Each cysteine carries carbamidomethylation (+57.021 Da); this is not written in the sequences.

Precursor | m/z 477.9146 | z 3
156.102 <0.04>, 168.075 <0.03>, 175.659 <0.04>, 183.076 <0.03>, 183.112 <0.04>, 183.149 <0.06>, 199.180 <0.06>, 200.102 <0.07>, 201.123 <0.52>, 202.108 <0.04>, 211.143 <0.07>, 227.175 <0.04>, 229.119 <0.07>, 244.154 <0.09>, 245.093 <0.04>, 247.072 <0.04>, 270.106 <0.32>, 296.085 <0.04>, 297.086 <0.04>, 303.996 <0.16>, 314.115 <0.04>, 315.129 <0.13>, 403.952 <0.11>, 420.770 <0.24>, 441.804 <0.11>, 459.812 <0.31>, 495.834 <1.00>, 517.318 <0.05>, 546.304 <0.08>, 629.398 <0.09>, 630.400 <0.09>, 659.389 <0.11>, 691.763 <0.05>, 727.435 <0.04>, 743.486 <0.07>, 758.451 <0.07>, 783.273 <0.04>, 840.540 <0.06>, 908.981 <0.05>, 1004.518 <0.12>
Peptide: DIAQDMVLYHVK (90%)
Chemical formula: C64H102N16O19S; Precursor mass error: -0.6 ppm; Matched intensity: 23%; Cleavages seen: 5 of 11; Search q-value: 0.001; Species: Danio rerio; Observed mass: 1430.722 Da; Stretches of unproven order: D1-I2, A3-Q4, D5-M6, Y9-K12
Peak labels: a2 at 201.123 | internal-AQD at 315.129 | y8 at 1004.518 | y5 at 659.389 | y4 at 546.304 | b2 at 229.119 | y6 at 758.451

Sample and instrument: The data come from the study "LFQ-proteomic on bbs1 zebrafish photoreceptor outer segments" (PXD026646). This one is from Danio rerio. Recorded for this sample: material: photoreceptor outer segments (retina); genotype: bbs1 knockout; time: adult, 5 months; extract: sucrose gradient enriched outer segments. Proteolytic enzyme: trypsin. Recorded with HCD fragmentation (instrument: Q Exactive HF).